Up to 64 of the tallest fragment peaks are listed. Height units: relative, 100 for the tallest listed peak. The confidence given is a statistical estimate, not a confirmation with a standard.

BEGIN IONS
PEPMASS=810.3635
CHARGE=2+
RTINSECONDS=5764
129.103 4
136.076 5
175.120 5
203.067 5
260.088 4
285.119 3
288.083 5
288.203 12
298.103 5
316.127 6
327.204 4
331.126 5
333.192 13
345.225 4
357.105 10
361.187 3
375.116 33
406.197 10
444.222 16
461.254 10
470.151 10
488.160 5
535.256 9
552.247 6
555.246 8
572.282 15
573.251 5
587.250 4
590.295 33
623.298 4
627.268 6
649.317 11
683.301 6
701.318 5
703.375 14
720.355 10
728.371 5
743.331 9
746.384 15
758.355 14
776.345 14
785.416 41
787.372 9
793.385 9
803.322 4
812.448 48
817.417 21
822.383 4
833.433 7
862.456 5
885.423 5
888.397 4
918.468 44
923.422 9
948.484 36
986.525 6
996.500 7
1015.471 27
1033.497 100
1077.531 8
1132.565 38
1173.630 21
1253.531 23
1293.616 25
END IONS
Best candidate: [+42.0106]-ASDGDVDTNIEQWK
Certainty: 99%
Other possibilities: n/a
Modified residues: acetylation on the N-terminus
Elemental formula: C68H102N18O28
Monoisotopic mass: 1618.7111 Da
Matched intensity: 47%
Bonds covered: 8 of 13
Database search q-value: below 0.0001
Order not fixed by the main ion series: A1-D5, W13-K14
Fragment assignments: 333.19: y2 +WK | 461.25: y3 +Q | 590.30: y4 +E | 703.38: y5 +I | 817.42: y6 +N | 918.47: y7 +T | 1033.50: y8 +D | 1132.57: y9 +V | 488.16: b5 | 129.10: y1-18 | 444.22: y3-17 | 572.28: y4-18 | 1015.47: y8-18 | 701.32: y12-18^2 | 298.10: b3-18 | 470.15: b5-18 | 203.07: internal-SD | 260.09: internal-SDG | 288.08: internal-DGD | 331.13: internal-DTN | 375.12: internal-SDGD
Another precursor seems to contribute: RGDFFYHSENPKYPEVGDLR/3 at m/z 809.39, with 175.12: y1 | 288.20: y2 | 623.30: b5 | 785.42: y7 | 923.42: b7 | 948.48: y8 | 1173.63: y10 | 1253.53: b10

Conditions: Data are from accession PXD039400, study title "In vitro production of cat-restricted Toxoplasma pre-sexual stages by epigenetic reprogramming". Species listed for the study: Homo sapiens and Toxoplasma gondii RH. Experimental condition: strain: RH AP2XII-1 mAID / AP2XI-2 mAID; material: infected human foreskin fibroblast cells; genotype: AP2XII-1 and AP2XI-2 conditional double knockdown (auxin-inducible degron); treatment: indole-3-acetic acid (AP2 depletion); time: 48 h; medium: DMEM with 10% fetal bovine serum. Digestion of the proteins employed trypsin. Source instrument: Q Exactive HF.